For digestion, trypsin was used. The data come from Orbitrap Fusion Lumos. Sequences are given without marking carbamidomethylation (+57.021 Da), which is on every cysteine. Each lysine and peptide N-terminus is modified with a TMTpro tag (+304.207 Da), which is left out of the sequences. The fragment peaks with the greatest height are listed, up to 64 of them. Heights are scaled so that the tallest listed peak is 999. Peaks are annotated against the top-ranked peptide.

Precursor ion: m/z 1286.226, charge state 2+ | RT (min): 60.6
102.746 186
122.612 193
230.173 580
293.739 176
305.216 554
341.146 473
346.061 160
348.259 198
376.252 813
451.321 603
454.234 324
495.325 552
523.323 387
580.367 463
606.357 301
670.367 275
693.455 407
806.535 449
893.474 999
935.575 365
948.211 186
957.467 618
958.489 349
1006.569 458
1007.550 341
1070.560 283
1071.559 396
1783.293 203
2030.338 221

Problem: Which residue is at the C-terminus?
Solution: The residue is lysine (K).

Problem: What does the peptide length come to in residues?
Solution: Peptide length = 17 residues.

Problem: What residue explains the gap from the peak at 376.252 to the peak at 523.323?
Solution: Peak-to-peak difference 147.071; matches phenylalanine (F), residue mass 147.068.

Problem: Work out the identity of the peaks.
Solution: 305.22 -> intact tag, 341.15 -> int. PNE, 348.26 -> a1+, 376.25 -> b1+, 451.32 -> y1+, 454.23 -> int. LPNE, 495.33 -> a2+, 523.32 -> b2+, 580.37 -> y2+, 606.36 -> b3-CH4SO+, 670.37 -> b3+, 693.46 -> y3+, 806.54 -> y4+, 893.47 -> b6-CH4SO+, 935.58 -> y5+, 957.47 -> b6+, 1070.56 -> b7+

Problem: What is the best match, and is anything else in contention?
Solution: AFM(+15.99)TADLPNELIELLEK (99%)

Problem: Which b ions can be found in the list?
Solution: b1, b2, b3, b6 and b7.

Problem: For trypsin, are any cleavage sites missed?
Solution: Missed cleavages: none.

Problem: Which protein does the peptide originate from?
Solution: Clathrin heavy chain 1 (Cltc, Q68FD5), residues 994 to 1010 (not unique: other genes encoding it, 1).